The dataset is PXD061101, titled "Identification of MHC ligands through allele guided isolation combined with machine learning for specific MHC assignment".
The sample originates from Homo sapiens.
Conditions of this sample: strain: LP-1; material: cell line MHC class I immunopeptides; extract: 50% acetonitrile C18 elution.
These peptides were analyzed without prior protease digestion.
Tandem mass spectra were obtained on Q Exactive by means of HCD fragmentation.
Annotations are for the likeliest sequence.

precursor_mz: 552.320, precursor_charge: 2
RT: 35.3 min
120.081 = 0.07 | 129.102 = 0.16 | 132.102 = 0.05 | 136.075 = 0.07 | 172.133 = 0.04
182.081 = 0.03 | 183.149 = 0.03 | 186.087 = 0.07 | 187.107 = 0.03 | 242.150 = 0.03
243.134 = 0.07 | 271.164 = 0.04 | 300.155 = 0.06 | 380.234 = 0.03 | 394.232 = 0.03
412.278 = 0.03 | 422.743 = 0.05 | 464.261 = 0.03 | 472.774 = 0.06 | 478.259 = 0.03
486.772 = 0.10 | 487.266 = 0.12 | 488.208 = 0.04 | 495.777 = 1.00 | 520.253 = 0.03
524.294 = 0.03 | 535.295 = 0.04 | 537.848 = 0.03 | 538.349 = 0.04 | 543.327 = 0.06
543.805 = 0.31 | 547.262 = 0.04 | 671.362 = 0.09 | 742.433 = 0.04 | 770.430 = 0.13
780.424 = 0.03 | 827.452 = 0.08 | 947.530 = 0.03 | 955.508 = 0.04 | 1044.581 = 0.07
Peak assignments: 120.081 immonium F | 132.102 y1 | 242.150 y2-H2O | 243.134 y2-NH3 | 271.164 b4^2 | 300.155 y3-NH3 | 394.232 b6^2 | 412.278 b3 | 422.743 b7^2 | 478.259 b8-NH3^2 | 486.772 b8^2 | 524.294 b4-NH3 | 543.805 parent-NH3^2 | 671.362 b5-NH3 | 770.430 b6-NH3 | 827.452 b7-NH3 | 947.530 y8 | 955.508 b8-NH3
Suggested sequence: RVREFVGQL
Confidence in the match: near certain
Other possibilities: -
Chemical formula: C49H82N16O13
Calculated mass: 1102.6247 Da
Explained intensity: 37%
Bonds covered: 6 of 8
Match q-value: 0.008
Species: Homo sapiens
Observed mass: 1102.625 Da
Order taken from the database: V2-R3, F5-V6